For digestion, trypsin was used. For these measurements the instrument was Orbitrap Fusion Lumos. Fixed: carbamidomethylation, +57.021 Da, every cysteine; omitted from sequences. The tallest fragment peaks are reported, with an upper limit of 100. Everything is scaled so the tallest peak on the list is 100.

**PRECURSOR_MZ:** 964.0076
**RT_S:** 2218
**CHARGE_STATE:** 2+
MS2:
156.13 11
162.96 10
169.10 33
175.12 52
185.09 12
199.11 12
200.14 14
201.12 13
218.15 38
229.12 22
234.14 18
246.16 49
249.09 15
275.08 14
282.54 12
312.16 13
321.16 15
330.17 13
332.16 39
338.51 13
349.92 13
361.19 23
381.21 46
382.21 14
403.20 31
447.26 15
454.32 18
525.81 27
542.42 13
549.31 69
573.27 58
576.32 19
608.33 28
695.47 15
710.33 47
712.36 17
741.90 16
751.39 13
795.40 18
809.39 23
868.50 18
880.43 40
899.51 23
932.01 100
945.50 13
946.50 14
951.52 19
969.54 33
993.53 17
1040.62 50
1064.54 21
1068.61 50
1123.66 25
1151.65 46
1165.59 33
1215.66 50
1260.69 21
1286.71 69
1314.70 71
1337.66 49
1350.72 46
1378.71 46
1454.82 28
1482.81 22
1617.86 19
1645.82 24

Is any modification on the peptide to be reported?
Yes, this peptide carries oxidation on M11.

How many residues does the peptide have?
Peptide length = 17 residues.

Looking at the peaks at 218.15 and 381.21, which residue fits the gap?
They sit 163.06 apart, and that matches tyrosine (Y) (residue mass 163.06).

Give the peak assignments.
mz,ion
200.14,y2-H2O
201.12,y2-NH3
218.15,y2
312.16,int ETV-H2O
330.17,int ETV
332.16,int YPA
381.21,y3
403.20,int PAYA
454.32,b4
525.81,b10-H2O²⁺
549.31,y5
608.33,b11²⁺
712.36,y6
795.40,y7-CH4SO
868.50,b8
932.01,p-CH4SO²⁺
951.52,b9-H2O
969.54,b9
1040.62,a10
1068.61,b10
1151.65,b11-CH4SO
1215.66,b11
1314.70,b12-CH4SO
1350.72,a12
1378.71,b12

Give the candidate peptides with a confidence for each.
IAIRPTSETVM(ox)YPAYAK
Probability: 99%